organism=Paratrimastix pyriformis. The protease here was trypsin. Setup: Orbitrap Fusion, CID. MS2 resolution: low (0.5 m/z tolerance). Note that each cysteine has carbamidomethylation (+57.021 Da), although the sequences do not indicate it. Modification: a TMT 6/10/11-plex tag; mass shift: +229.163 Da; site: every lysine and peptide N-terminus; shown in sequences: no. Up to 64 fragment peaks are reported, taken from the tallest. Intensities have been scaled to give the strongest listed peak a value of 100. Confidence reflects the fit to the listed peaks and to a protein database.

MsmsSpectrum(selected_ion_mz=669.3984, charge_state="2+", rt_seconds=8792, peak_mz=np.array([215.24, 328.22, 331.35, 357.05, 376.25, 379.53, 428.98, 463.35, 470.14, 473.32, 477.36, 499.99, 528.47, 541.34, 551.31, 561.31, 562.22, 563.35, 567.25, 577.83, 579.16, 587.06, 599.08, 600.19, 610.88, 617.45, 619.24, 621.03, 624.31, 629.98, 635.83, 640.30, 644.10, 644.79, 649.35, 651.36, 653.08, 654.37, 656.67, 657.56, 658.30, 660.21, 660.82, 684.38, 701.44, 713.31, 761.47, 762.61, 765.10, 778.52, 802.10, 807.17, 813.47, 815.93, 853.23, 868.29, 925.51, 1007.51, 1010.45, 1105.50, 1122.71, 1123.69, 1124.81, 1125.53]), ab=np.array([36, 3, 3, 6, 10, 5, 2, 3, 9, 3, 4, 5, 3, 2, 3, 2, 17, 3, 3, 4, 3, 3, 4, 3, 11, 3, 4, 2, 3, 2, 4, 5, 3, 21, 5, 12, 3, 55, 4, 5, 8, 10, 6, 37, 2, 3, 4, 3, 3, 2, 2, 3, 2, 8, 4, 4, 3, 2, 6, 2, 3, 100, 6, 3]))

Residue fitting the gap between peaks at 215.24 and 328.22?
For a gap of 112.98, the match is leucine or isoleucine (L/I), with residue mass 113.08.

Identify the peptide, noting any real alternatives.
TPLIPSGDLPV (99%)

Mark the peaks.
y2 = 215.24, y3 = 328.22, y7 = 684.38, y10 = 1007.51, b1 = 331.35, b3 = 541.34, b4 = 654.37, b8 = 1010.45, b9 = 1123.69, parent-H2O^2 = 660.21, b9 iso1 = 1124.81

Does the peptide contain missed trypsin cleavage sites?
Zero.

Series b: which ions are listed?
b1, b3, b4, b8 and b9.

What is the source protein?
MmpL efflux pump (PAPYR_11017, A0ABQ8U8Y6), residues 1227 to 1237; the same sequence is also encoded elsewhere (other genes: 2).

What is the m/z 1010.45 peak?
The peak at m/z 1010.45 is the ion b8, which here means the first 8 residues (TPLIPSGD), charge 1+.